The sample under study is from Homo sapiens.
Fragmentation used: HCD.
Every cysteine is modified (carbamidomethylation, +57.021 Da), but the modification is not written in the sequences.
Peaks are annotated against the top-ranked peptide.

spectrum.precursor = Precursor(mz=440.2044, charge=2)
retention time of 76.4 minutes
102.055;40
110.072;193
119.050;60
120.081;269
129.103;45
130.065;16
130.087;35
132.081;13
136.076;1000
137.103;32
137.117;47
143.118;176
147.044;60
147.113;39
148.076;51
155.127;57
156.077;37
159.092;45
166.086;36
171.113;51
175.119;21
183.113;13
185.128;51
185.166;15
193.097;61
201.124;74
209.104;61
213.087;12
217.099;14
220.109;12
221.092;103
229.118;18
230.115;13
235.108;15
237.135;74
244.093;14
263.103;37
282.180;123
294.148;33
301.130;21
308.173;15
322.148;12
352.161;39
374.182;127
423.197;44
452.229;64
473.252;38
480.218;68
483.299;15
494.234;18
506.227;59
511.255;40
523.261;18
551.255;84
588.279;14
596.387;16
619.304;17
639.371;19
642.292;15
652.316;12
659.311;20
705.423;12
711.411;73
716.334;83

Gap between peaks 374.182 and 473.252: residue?
Measured gap 99.070 versus residue mass 99.068: a match to valine (V).

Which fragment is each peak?
136.076 is imm(Y) | 120.081 is imm(F) | 110.072 is imm(H) | 374.182 is y(3) | 221.092 is b(2) | 716.334 is y(7) | 237.135 is int. VH | 209.104 is int. HA | 193.097 is a(2) | 506.227 is b(5) | 148.076 is y(1)-H2O | 423.197 is int. ADVH | 352.161 is int. DVH | 473.252 is y(4) | 166.086 is y(1) | 659.311 is y(6) | 308.173 is int. VHA | 588.279 is y(5) | 244.093 is int. GAD | 322.148 is b(6)^2

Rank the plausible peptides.
YGADVHAF
Confidence: 0.99

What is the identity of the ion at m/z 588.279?
m/z 588.279: y(5), the last 5 residues (DVHAF), charge 1+.

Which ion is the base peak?
m/z 136.076 is labelled imm(Y), which refers to the immonium ion of tyrosine.

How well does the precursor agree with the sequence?
Calculated m/z 440.2034 implies an error of +2.2 ppm.